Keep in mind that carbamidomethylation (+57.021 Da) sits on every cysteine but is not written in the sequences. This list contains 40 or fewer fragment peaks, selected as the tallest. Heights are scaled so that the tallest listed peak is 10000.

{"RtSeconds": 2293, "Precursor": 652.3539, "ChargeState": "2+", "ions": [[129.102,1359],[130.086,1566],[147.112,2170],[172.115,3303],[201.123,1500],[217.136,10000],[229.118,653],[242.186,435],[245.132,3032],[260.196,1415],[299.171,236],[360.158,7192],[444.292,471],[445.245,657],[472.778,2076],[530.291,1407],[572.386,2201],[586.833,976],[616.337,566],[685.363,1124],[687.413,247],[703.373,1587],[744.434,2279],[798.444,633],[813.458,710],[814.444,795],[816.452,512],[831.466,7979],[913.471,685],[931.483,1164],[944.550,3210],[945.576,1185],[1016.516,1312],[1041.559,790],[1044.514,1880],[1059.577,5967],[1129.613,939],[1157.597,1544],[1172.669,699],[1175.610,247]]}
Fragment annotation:
- 129.102: y1-H2O
- 130.086: y1-NH3
- 147.112: y1
- 201.123: internal IS
- 217.136: a2
- 229.118: internal LD
- 242.186: y2-H2O
- 245.132: b2
- 260.196: y2
- 360.158: b3
- 472.778: y9 2+
- 530.291: y10 2+
- 572.386: y5
- 586.833: y11 2+
- 687.413: y6
- 744.434: y7
- 813.458: y8-H2O
- 814.444: y8-NH3
- 831.466: y8
- 944.550: y9
- 1016.516: a10
- 1041.559: y10-H2O
- 1044.514: b10
- 1059.577: y10
- 1157.597: b11
- 1172.669: y11
Assignment: MLDISGDRGVLK
Probability correct: 99%
PTMs: none
Precursor error: -2.5 ppm
Protein match: Inactive peptidyl-prolyl cis-trans isomerase FKBP6 (FKBP6, O75344)
Species: Homo sapiens
Neutral mass: 1302.693 Da

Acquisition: Sample: Homo sapiens. Digested with trypsin. How were the ions fragmented? By HCD.